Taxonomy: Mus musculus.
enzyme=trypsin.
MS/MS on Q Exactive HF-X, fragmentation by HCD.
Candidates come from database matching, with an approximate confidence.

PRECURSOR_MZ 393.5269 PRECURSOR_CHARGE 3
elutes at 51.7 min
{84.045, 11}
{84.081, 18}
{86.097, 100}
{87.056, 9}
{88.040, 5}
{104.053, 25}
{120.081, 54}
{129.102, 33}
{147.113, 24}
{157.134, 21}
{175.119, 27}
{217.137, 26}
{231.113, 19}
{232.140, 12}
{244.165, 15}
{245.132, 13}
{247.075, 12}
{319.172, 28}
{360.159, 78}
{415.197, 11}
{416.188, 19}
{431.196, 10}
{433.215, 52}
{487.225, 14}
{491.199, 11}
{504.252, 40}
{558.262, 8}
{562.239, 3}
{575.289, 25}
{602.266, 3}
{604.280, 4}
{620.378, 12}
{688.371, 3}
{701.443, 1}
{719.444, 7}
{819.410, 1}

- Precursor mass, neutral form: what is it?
  The calculation (m/z − 1.00728) × 3 returns 1177.559 Da.

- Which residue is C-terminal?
  Residue: arginine (R).

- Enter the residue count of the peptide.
  Peptide length = 11 residues.

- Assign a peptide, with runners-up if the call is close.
  MIDMLAANSGR, probability 0.99

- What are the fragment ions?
  y1+ 175.119 | y2+ 232.140 | y3+ 319.172 | y4+ 433.215 | y5+ 504.252 | y6+ 575.289 | y7+ 688.371 | y8+ 819.410 | b2+ 245.132 | b3+ 360.159 | b4+ 491.199 | b5+ 604.280 | y4-NH3+ 416.188 | y5-NH3+ 487.225 | y6-NH3+ 558.262 | a2+ 217.137 | int DM 247.075 | int DMLA 431.196 | immonium L/I 86.097 | immonium N 87.056 | immonium D 88.040 | immonium M 104.053

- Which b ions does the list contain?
  b2, b3, b4 and b5.

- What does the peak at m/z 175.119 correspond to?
  That's y1+ at m/z 175.119, in other words the last residue (R), charge 1+.

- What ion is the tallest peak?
  At m/z 86.097 the ion is immonium L/I, which denotes the immonium ion of leucine or isoleucine.

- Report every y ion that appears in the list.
  y1, y2, y3, y4, y5, y6, y7 and y8.